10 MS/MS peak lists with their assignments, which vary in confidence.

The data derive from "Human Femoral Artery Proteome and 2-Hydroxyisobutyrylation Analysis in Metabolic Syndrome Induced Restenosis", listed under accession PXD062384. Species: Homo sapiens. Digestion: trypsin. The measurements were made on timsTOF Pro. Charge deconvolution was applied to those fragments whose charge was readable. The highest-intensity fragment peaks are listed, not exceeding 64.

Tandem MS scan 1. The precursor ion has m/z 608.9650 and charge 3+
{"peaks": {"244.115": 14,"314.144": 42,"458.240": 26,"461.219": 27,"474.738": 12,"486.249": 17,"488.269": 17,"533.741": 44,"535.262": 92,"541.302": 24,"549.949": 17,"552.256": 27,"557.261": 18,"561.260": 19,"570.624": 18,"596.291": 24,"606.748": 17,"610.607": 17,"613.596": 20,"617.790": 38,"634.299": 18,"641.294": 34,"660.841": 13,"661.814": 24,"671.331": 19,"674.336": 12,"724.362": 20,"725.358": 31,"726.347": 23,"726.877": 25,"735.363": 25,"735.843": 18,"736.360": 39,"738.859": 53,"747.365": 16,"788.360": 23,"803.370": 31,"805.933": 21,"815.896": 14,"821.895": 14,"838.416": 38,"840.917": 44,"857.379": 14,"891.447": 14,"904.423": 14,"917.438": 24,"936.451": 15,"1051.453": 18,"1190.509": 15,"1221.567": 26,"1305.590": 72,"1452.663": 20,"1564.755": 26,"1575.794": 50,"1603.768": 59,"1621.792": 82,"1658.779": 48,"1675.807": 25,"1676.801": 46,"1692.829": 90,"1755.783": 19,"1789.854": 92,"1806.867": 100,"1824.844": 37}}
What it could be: {"QNLFTTWSHHLQQAN": "95%"}
Mods: none; Share of listed intensity explained: 39%; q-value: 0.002; Protein: Cytoplasmic dynein 1 heavy chain 1 (DYNC1H1, Q14204); Location: 3526-3540
Assignments:
1692.829	b14
1621.792	b13
1305.590	y11-NH3
1603.768	b13-H2O
738.859	b12-NH3 2+
1676.801	b14-NH3 iso1
314.144	y3-H2O
838.416	b14-NH3 2+
617.790	b10-H2O 2+
552.256	y9-NH3 2+
1564.755	y13-H2O
1221.567	y10
1675.807	b14-NH3
735.363	y12 2+
917.438	y8-NH3
661.814	y11 2+
726.347	y12-H2O 2+
1452.663	y12-NH3
747.365	b12 2+
891.447	b7
674.336	b11-H2O 2+

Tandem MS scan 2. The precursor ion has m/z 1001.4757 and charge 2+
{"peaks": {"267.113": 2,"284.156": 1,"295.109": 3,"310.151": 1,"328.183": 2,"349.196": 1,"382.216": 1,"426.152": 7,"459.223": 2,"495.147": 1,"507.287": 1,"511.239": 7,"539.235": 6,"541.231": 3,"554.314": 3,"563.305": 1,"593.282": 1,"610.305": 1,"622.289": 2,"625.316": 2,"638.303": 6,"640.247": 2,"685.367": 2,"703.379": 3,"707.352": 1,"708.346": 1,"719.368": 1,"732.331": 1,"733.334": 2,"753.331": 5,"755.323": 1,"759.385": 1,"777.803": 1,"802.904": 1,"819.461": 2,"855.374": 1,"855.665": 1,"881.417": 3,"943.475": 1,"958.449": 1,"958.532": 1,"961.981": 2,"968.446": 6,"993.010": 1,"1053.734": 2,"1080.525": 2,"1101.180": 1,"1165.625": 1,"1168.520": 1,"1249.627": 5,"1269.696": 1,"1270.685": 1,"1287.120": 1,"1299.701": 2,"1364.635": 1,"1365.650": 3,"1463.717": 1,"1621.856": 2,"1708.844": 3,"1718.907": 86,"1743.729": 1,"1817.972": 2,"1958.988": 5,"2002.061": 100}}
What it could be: {"YMMIVDPAISSSGPAGSYR": "90%"}
Mods: none; Share of listed intensity explained: 17%; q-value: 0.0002; Protein: Lysosomal alpha-glucosidase (GAA, P10253); Location: 438-456
Assignments:
426.152	b3
511.239	a4
968.446	y10
539.235	b4
638.303	b5
1249.627	y13
753.331	b6
881.417	y9
295.109	b2
625.316	y13 2+
267.113	a2
1463.717	y15
707.352	y7
1364.635	y14

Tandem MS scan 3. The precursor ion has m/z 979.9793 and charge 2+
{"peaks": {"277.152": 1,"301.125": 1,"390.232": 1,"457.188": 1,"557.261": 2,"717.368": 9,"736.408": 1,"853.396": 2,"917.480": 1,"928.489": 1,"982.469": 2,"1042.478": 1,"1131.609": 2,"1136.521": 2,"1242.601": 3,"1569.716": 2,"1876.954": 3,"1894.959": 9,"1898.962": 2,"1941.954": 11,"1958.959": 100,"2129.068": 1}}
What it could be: {"HTAM[+15.9949]VSWGGVSIPNSPFR": "35%"}
Assignments:
1958.959	parent
717.368	y6
1242.601	b12
1042.478	b10
917.480	y8
457.188	b4

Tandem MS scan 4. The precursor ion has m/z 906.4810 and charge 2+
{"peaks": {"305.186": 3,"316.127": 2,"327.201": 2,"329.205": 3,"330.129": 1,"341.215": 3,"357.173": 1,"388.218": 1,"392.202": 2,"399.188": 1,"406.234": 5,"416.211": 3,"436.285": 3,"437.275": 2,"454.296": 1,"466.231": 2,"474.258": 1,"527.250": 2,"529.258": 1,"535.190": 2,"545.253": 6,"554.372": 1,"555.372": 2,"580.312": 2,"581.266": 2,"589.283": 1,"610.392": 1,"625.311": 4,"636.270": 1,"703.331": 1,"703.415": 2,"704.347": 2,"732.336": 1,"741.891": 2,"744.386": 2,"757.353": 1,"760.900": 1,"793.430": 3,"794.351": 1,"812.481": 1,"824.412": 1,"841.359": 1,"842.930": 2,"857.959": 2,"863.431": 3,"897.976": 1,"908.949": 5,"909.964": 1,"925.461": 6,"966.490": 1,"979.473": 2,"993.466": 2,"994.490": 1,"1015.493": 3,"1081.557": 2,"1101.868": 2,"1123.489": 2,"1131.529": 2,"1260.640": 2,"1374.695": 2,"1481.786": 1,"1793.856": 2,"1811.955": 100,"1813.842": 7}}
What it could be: {"VQVLLGAHSLSQPEPSK and a sodium ion in place of a proton (+21.982 Da), position not fixed by the fragments": "40%"}
Assignments:
1811.955	parent
327.201	b3
1131.529	y10
824.412	b16-H2O 2+
610.392	b6
994.490	y9
897.976	parent-NH3 2+
794.351	y7
1481.786	b14

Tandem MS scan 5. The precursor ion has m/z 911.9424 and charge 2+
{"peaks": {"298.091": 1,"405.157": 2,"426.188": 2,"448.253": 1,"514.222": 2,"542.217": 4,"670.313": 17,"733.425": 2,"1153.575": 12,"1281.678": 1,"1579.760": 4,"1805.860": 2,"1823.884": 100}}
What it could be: {"PFC[+57.0215]HKPC[+57.0215]YATLFGPK": "90%"}
Mods: carbamidomethylation on C3 and carbamidomethylation on C7; Share of listed intensity explained: 30%; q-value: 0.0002; Protein: Cysteine-rich protein 2 (CRIP2, P52943); Location: 51-65
Assignments:
670.313	b5
1153.575	y10
542.217	b4
514.222	a4
426.188	int C[+57.0215]HK
405.157	b3
733.425	y7
1281.678	y11
448.253	y4

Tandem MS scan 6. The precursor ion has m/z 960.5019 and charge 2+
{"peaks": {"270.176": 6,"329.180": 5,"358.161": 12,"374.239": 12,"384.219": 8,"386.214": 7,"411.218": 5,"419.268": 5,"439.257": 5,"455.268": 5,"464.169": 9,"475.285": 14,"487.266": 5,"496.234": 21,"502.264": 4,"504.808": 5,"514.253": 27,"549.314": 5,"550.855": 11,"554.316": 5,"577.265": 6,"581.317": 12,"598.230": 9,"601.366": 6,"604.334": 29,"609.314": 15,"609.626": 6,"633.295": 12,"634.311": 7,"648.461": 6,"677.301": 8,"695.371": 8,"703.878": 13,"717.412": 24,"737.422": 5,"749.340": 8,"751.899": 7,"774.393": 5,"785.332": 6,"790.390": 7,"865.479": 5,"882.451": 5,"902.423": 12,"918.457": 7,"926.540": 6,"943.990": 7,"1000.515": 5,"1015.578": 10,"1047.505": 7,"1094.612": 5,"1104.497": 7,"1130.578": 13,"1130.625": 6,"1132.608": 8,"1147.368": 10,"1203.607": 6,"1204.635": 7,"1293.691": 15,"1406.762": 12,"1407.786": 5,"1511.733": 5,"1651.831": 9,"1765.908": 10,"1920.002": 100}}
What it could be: {"VGLN[+0.9840]ELYN[+0.9840]GQILETIGGK": "90%"}
Mods: deamidation on N4 and deamidation on N8; Share of listed intensity explained: 53%; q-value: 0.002; Protein: Periostin (POSTN, Q15063); Location: 438-455
Assignments:
1920.002	parent
604.334	y6
514.253	b5
717.412	y7
496.234	b5-H2O
609.314	b6-H2O
1293.691	y12
475.285	y5
703.878	y13 2+
1406.762	y13
358.161	int LN[+0.9840]E
374.239	y4
1015.578	y10
695.371	y13-NH3 2+
790.390	b7
270.176	b3
1130.625	y11
1203.607	b11
329.180	int TIGG
882.451	y16 2+

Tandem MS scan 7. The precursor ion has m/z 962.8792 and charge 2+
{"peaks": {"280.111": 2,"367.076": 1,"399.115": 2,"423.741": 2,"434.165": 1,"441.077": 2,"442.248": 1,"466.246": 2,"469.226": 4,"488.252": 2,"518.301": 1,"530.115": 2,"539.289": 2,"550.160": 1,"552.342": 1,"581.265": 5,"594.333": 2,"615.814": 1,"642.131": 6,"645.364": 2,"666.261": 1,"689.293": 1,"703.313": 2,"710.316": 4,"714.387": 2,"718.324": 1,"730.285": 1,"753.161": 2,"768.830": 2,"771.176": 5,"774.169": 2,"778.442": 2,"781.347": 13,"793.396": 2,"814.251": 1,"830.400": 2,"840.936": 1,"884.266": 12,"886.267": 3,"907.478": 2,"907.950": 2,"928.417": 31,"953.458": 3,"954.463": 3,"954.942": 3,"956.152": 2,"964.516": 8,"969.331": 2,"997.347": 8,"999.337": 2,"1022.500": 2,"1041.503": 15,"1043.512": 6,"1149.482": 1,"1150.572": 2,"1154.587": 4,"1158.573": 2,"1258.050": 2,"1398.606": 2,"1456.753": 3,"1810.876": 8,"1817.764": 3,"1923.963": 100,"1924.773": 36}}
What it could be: {"C[+119.0041]SGC[+57.0215]DEIIFAEDYQR": "85%"}
Mods: cysteinylation on C1 and carbamidomethylation on C4; Share of listed intensity explained: 30%; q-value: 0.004; Protein: LIM and cysteine-rich domains protein 1 (LMCD1, Q9NZU5); Location: 308-322
Assignments:
928.417	y7
1041.503	y8
781.347	y6
884.266	b7
997.347	b8
642.131	b5
771.176	b6
581.265	y4
710.316	y5
1154.587	y9
466.246	y3
753.161	b6-H2O
367.076	b3

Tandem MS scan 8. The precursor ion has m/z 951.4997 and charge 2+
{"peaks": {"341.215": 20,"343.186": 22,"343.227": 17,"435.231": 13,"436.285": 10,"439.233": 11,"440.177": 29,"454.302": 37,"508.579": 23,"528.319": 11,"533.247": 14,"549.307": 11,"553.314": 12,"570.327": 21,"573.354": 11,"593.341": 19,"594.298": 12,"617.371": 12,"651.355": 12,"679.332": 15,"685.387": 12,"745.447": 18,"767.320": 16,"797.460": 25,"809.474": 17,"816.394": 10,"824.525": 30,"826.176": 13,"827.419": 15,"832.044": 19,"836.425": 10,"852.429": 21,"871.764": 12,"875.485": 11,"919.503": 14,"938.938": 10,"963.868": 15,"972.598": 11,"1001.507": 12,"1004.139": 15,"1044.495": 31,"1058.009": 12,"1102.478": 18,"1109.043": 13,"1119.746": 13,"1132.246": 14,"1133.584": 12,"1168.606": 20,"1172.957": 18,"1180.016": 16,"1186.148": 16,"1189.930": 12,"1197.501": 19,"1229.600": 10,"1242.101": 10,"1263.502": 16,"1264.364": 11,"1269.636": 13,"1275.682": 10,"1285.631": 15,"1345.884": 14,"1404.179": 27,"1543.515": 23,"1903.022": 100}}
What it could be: {"VLQLYQITQINHGLMM": "55%"}
Assignments:
454.302	b4
1044.495	y9
341.215	b3
1285.631	y11
617.371	b5
836.425	y14-H2O 2+
436.285	b4-H2O

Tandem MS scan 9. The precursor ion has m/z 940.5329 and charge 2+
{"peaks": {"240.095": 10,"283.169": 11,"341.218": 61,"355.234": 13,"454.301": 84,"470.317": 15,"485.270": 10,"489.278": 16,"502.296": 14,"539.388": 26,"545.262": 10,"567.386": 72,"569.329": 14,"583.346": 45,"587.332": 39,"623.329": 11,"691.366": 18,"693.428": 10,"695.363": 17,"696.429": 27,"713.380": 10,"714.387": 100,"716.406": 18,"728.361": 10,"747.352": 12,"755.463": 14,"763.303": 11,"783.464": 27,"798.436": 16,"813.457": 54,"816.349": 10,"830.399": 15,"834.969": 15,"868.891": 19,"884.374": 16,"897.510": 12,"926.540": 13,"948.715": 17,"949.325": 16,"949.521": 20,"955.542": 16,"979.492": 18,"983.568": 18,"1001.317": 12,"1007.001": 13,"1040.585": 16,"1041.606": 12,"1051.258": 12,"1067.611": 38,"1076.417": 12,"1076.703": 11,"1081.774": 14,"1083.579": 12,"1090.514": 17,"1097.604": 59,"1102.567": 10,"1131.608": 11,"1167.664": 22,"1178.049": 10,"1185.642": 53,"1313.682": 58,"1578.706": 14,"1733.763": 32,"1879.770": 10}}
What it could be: {"PKTLEFLPRPRPSANR as its M+1 isotope": "20%", "AGLVIGKGGETIKQ[-17.0265]LQER": "10%", "AGLVIGKGGETIKQLQ[-17.0265]ER": "10%"}
Assignments for the leading candidate:
716.406	b6
569.329	b5
926.540	b8

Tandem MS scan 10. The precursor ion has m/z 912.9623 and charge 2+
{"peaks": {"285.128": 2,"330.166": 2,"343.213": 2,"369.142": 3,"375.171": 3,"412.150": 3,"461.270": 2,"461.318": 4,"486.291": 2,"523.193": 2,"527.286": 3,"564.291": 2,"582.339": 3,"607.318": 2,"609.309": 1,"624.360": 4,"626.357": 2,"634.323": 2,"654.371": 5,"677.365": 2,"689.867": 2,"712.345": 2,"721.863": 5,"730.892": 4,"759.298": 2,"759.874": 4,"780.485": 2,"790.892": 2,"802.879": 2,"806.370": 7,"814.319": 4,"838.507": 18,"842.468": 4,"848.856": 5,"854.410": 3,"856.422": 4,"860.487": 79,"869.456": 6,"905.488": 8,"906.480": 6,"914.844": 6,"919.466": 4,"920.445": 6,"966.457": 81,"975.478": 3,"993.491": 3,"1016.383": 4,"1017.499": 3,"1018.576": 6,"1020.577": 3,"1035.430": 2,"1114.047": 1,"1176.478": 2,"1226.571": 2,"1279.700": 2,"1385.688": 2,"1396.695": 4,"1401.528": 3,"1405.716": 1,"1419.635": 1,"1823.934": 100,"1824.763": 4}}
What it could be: {"KYQEQ[+0.9840]ELPPSPPSAPR": "50%", "KYQ[+0.9840]EQELPPSPPSAPR": "5%"}
The site of the modification is ambiguous.
Assignments for the leading candidate:
905.488	y9
1018.576	y10
920.445	b7
624.360	y6
1017.499	b8
343.213	y3
1405.716	y13